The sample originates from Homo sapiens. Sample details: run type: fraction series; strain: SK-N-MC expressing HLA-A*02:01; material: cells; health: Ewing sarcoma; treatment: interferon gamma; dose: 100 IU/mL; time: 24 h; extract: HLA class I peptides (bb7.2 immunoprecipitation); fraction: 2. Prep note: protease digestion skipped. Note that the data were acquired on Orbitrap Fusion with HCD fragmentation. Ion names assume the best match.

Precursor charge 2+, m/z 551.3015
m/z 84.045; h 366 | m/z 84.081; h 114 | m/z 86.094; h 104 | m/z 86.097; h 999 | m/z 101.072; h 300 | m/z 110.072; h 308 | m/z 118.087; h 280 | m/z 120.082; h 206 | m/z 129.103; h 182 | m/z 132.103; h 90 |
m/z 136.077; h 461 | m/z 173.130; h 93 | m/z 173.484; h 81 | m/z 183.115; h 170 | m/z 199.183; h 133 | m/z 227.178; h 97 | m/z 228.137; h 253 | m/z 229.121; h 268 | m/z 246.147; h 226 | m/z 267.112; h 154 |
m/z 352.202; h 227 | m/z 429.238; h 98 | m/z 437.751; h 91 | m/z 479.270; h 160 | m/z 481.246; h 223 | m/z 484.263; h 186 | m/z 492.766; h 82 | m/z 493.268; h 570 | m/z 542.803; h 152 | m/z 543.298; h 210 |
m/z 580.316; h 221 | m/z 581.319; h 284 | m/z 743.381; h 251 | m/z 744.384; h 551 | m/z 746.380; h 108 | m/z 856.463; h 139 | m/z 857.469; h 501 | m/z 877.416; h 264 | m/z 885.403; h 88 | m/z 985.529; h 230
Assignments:
118.09 y1
246.15 y2
352.20 b3
481.25 b4
580.32 b5
743.38 b6
856.46 b7
492.77 b8++
228.14 y2-H2O
229.12 y2-NH3
479.27 int(LHEV)
84.05 immonium E-H2O
86.10 immonium L/I
101.07 immonium Q
110.07 immonium H
136.08 immonium Y
First choice: TLHEVYLQV (very high, 99%)
PTMs: none; Error: +1.7 ppm; Bond coverage: 6 of 8; From protein: mRNA-decapping enzyme 1A (DCP1A, Q9NPI6); Location: 564-572; Species: Homo sapiens; Stretches of unproven order: T1-H3